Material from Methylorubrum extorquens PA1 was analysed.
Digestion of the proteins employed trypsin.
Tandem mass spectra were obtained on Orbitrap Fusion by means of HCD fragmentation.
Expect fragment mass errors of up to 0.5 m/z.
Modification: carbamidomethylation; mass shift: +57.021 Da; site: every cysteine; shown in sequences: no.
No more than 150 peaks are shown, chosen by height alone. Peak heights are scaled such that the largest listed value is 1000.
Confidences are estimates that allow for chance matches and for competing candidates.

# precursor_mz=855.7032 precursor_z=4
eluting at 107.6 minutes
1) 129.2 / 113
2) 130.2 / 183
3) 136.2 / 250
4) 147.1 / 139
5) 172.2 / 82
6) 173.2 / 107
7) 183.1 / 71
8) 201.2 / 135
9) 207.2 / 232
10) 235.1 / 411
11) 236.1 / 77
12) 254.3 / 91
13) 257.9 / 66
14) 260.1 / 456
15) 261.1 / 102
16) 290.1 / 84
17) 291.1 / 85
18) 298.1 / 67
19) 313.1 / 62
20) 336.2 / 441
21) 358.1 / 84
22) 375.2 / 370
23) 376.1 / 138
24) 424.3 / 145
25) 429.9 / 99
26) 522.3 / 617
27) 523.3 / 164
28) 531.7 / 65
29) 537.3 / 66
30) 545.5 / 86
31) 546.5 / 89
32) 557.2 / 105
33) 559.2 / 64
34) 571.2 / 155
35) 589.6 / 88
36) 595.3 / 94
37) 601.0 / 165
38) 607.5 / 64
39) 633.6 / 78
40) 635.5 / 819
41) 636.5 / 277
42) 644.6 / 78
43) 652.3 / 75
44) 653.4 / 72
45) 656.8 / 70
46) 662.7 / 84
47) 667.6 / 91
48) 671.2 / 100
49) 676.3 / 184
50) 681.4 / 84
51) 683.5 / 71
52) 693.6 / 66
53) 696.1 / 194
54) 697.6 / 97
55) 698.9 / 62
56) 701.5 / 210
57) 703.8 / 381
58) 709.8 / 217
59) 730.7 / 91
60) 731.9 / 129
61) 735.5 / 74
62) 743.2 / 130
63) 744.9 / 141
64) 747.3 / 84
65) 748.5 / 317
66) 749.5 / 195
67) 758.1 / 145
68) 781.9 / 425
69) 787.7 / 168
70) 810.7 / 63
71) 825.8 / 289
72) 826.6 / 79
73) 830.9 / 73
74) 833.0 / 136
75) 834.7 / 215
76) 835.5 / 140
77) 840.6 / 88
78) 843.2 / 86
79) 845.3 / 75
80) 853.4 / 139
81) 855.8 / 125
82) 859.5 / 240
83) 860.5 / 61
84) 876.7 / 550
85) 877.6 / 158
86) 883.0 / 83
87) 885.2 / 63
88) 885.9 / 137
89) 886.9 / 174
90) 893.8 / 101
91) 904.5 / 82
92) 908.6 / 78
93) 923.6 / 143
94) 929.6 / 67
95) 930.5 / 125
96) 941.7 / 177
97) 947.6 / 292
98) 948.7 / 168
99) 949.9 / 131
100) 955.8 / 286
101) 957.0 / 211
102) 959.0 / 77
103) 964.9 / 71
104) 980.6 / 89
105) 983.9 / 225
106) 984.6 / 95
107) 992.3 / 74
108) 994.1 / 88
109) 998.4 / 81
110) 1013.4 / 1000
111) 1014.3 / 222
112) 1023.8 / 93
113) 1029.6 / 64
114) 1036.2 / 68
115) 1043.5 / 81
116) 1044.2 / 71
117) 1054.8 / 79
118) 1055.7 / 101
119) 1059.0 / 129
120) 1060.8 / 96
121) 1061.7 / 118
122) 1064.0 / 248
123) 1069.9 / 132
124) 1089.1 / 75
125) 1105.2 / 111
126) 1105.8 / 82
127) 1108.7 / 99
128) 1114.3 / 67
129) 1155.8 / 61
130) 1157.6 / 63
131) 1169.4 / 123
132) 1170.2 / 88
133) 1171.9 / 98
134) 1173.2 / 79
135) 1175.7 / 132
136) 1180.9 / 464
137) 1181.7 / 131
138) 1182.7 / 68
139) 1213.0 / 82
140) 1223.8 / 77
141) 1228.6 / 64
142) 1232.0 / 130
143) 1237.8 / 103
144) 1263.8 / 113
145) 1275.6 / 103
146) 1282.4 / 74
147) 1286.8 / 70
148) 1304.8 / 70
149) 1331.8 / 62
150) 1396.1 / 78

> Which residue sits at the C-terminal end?
Lysine (K)

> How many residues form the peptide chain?
Peptide length = 31 residues.

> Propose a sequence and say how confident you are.
#1 YATPGVGLISPPPHHDIYSIEDLAQLIFDLK | 99%

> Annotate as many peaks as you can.
129.2 y1-18, 147.1 y1, 207.2 a2, 235.1 b2, 260.1 y2, 336.2 b3, 375.2 y3, 522.3 y4, 523.3 y4 isotope, 635.5 y5, 636.5 y5 isotope, 748.5 y6, 749.5 y6 isotope, 859.5 y7-17, 860.5 y7-17 isotope, 876.7 y7, 877.6 y7 isotope, 929.6 y8-18, 947.6 y8, 1060.8 y9, 1114.3 b21-18^2, 1157.6 y10-18, 1175.7 y10, 1180.9 b22^2, 1263.8 b24-18^2, 1286.8 y11-18, 1304.8 y11

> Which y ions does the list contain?
y1, y2, y3, y4, y5, y6, y7, y8, y9, y10 and y11.